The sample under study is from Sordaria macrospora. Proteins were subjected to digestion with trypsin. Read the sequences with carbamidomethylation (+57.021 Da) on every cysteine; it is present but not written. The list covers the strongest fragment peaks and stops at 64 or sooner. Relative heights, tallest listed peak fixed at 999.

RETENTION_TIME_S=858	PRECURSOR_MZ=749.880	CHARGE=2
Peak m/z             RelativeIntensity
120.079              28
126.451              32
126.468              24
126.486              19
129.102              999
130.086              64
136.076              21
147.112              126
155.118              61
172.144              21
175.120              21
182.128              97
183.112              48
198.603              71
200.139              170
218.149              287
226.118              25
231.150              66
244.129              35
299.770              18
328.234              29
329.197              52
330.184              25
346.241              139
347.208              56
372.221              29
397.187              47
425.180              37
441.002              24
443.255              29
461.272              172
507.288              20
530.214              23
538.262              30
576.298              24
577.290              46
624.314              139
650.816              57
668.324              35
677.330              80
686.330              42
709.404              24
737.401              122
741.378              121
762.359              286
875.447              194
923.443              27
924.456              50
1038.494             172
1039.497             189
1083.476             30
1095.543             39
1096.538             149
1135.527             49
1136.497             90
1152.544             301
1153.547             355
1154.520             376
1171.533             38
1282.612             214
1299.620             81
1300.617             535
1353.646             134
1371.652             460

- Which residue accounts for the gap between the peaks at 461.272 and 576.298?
  Difference 115.026, in line with aspartate (D) (residue mass 115.027).

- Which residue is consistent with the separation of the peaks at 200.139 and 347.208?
  Here the gap is 147.069, a match for phenylalanine (F) with its residue mass of 147.068.

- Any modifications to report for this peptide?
  No reportable modification.

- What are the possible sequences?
  KAFGGYLGEDDKAK
Confidence in the match: firm
Could also be: none found

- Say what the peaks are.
  y1+ +K at 147.112; y2+ +A at 218.149; y3+ +K at 346.241; y4+ +D at 461.272; y5+ +D at 576.298; y7+ +GE at 762.359; y8+ +L at 875.447; y10+ +GY at 1095.543; y11+ +G at 1152.544; y12+ +F at 1299.620; b2+ +KA at 200.139; b3+ +F at 347.208; b6+ +GGY at 624.314; b7+ +L at 737.401; b10+ +GED at 1038.494; y1-H2O+ at 129.102; y1-NH3+ at 130.086; y3-H2O+ at 328.234; y4-H2O+ at 443.255; b2-H2O+ at 182.128; b2-NH3+ at 183.112; b3-H2O+ at 329.197; b3-NH3+ at 330.184; b11-NH3+ at 1136.497; a2+ at 172.144; a7+ at 709.404; internal-DK at 244.129; internal-FGGY at 425.180; imm(F) at 120.079; imm(Y) at 136.076; b10+ 13C at 1039.497; y11+ 13C at 1153.547

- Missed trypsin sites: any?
  n = 2; after K1 and K12.

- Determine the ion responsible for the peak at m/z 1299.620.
  Ion: y12+. m/z: 1299.620. Corresponds to the last 12 residues (FGGYLGEDDKAK), charge 1+.